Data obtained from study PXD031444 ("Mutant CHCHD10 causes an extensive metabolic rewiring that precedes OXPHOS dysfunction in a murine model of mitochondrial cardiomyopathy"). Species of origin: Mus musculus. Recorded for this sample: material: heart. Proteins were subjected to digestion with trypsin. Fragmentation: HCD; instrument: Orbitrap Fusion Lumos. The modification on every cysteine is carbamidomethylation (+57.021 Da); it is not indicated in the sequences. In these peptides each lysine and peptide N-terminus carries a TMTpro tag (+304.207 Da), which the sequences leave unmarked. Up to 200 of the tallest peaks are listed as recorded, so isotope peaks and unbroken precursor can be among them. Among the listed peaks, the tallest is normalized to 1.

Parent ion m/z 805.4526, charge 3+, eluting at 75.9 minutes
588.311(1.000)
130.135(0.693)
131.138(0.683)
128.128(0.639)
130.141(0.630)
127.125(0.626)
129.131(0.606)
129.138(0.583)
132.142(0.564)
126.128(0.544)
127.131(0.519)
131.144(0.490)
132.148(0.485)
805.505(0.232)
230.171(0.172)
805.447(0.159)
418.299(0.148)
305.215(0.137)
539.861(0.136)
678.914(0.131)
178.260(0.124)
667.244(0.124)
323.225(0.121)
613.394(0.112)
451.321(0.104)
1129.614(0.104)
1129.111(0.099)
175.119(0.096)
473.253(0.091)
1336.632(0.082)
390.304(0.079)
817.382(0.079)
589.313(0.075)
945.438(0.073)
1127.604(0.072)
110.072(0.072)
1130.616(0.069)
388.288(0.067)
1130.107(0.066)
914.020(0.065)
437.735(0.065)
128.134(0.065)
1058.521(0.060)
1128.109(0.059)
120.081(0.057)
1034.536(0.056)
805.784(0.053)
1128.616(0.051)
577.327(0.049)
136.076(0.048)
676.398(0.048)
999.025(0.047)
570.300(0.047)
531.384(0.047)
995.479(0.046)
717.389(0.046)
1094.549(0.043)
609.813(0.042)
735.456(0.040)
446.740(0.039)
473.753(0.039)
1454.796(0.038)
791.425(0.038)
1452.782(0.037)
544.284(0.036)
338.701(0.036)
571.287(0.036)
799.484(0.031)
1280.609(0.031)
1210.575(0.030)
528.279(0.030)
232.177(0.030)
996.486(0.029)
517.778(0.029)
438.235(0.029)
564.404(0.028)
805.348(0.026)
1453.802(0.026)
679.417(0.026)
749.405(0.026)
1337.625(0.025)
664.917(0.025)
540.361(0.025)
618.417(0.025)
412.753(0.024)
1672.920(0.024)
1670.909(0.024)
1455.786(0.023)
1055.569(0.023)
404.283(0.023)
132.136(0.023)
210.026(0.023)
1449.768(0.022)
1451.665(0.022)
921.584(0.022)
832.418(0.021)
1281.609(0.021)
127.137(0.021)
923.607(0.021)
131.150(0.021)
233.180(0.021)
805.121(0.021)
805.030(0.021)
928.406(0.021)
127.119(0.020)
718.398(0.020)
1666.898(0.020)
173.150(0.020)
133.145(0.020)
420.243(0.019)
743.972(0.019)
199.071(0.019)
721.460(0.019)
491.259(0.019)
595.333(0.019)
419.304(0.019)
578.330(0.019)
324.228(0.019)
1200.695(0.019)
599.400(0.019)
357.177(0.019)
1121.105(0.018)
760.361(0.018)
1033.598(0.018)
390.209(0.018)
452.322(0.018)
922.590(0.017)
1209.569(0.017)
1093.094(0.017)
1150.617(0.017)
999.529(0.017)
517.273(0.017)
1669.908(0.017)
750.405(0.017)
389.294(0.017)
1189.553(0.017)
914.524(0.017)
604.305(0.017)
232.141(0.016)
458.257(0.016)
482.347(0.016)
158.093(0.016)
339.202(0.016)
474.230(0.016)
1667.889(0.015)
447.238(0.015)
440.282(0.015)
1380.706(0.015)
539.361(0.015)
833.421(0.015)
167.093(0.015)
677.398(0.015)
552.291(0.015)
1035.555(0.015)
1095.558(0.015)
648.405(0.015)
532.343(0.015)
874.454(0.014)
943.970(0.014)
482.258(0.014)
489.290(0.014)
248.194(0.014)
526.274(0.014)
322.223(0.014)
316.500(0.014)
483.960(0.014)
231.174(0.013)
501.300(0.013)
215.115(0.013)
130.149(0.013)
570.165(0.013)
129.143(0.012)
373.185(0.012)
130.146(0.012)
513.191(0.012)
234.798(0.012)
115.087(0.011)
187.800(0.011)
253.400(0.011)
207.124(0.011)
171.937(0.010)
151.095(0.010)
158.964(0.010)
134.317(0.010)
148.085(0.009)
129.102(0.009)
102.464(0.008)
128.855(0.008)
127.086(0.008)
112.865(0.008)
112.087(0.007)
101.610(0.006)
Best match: IIKDFMIQGGDPTGTGR, near certain
Error: +3.1 ppm; Cleavages seen: 14 of 16; Protein match: Peptidyl-prolyl cis-trans isomerase-like 1 (Ppil1, Q9D0W5); Protein positions: 56-72; Protein's organism: Mus musculus
Fragment ions: Imm-R-NH3 (112.087), Imm-F (120.081), tag reporter (126.128), tag reporter (127.119), tag reporter (127.125), tag reporter (127.131), tag reporter (127.137), tag reporter (128.128), tag reporter (128.134), tag reporter (129.131), tag reporter (129.138), tag reporter (129.143), tag reporter (130.135), tag reporter (130.141), tag reporter (130.146), tag reporter (131.138), tag reporter (131.144), tag reporter (131.150), tag reporter (132.136), tag reporter (132.142), tag reporter (132.148), tag reporter (133.145), y1-NH3 (158.093), y1 (175.119), y2-NH3 (215.115), y2 (232.141), whole tag (305.215), int. PTGT (357.177), y4-NH3 (373.185), y4 (390.209), a1 (390.304), b1 (418.299), b1+i (419.304), y5-H2O (473.253), y5-NH3 (474.230), b3^2 (482.347), y5 (491.259), b2 (531.384), b4^2 (539.861), b4^2+i (540.361), y6-H2O (570.300), y6-NH3 (571.287), y6 (588.311), y6+i (589.313), b5^2 (613.394), b6^2 (678.914), b6^2+i (679.417), b7^2 (735.456), y8 (760.361), b8^2 (799.484), parent^3 (805.447), parent^3+i (805.784), y9 (817.382), b11^2 (914.020), b11^2+i (914.524), y10-NH3 (928.406), y10 (945.438), y16^2 (999.025), y16^2+i (999.529), y11 (1058.521), y13 (1336.632), y13+i (1337.625), y14 (1451.665)
Probable co-eluting peptide: GTGGVDTAAVADVYDISNIDR, 3+, precursor 805.08. Ions: y4 (517.273), b4 (577.327), y5 (604.305), b5 (676.398), y6 (717.389), b6 (791.425), y7 (832.418), y8 (995.479), y9 (1094.549), y10 (1209.569), y11 (1280.609)